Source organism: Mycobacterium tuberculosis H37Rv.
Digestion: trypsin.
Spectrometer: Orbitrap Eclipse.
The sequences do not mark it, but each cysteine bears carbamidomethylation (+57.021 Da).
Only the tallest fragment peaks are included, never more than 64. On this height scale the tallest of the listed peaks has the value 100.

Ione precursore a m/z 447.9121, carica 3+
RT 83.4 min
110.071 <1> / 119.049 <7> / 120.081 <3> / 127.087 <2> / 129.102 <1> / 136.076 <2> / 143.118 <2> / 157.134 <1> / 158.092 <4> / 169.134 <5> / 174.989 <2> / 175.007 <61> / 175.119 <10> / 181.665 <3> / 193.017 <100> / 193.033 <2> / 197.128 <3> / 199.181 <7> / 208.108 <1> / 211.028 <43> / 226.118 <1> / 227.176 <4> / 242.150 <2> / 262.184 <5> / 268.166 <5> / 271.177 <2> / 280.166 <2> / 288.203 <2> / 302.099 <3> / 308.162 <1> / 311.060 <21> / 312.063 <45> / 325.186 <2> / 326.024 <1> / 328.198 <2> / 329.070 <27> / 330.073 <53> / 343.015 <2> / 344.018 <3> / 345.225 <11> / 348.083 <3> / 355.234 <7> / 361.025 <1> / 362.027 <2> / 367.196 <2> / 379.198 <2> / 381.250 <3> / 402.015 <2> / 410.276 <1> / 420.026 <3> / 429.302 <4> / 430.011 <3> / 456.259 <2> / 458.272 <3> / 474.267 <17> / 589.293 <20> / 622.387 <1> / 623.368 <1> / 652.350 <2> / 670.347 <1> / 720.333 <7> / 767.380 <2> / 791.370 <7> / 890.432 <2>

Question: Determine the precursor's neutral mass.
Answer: From (m/z − 1.00728) × 3 we get 1340.714 Da.

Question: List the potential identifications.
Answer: LIQPVAMDEGLR 99%

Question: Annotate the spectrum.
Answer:
158.092 y1-17
175.119 y1
199.181 a2
227.176 b2
271.177 y2-17
288.203 y2
328.198 y3-17
345.225 y3
355.234 b3
456.259 y4-18
474.267 y4
589.293 y5
622.387 b6
720.333 y6
791.370 y7
890.432 y8